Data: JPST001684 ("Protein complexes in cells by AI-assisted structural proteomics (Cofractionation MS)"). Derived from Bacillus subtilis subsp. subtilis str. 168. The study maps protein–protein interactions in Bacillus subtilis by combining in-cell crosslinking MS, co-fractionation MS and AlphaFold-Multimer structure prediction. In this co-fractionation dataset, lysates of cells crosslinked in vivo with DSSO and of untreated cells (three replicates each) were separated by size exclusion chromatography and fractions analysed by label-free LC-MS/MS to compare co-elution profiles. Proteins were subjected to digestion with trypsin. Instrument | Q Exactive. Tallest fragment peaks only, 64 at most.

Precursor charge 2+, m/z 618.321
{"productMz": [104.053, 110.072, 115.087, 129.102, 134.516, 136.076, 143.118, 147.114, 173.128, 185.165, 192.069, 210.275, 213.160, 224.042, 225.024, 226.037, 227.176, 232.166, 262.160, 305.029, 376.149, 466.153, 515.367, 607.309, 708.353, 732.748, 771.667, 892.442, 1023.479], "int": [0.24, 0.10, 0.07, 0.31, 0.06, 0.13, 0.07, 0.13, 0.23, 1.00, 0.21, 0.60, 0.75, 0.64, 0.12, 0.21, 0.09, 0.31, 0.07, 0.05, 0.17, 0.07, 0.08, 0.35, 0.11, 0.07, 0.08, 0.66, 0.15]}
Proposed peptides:
* IVMPSSPYDVK (0.90)
Mods: none
Theoretical neutral mass: 1234.6268 Da
Bond coverage: 4 of 10
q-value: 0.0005
Species: Bacillus subtilis
Precursor neutral mass: 1234.627 Da
Assignments:
mz,ion
185.165,a2
213.160,b2
892.442,y8
129.102,y1-H2O
104.053,imm M
376.149,PYD internal
1023.479,y9
136.076,imm Y
147.114,y1
708.353,y6